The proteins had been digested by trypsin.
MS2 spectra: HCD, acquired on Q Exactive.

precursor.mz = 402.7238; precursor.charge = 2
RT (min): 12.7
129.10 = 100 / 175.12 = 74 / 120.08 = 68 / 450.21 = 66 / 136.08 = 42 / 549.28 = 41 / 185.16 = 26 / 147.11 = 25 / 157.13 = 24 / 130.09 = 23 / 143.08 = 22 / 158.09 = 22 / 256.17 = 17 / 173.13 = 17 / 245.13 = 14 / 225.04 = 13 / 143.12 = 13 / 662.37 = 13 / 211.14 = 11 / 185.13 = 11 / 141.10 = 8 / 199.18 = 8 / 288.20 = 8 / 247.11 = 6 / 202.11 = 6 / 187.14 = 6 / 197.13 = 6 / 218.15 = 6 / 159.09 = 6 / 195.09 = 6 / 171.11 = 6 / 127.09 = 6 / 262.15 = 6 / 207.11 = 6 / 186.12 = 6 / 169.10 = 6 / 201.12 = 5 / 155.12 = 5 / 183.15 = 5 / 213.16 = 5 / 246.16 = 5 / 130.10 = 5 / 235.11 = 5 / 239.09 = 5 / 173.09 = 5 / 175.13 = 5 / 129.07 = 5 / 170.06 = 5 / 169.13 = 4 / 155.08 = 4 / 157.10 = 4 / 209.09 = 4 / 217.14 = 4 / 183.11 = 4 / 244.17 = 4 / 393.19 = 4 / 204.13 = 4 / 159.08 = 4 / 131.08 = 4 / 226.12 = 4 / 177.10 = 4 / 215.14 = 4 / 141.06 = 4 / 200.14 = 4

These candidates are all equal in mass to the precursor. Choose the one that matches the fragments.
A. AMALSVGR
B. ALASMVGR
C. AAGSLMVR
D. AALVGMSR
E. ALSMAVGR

D - AALVGMSR. b and y ions matched in the spectrum: 1 for A, 4 for B, 3 for C, 8 for D and 2 for E.

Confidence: 0.99
Fragment ions: {"y1": 175.12, "y4": 450.21, "y5": 549.28, "b2": 143.08, "y1-NH3": 158.09, "b3": 256.17, "y2-NH3": 245.13, "y6": 662.37, "y2": 262.15, "y3": 393.19}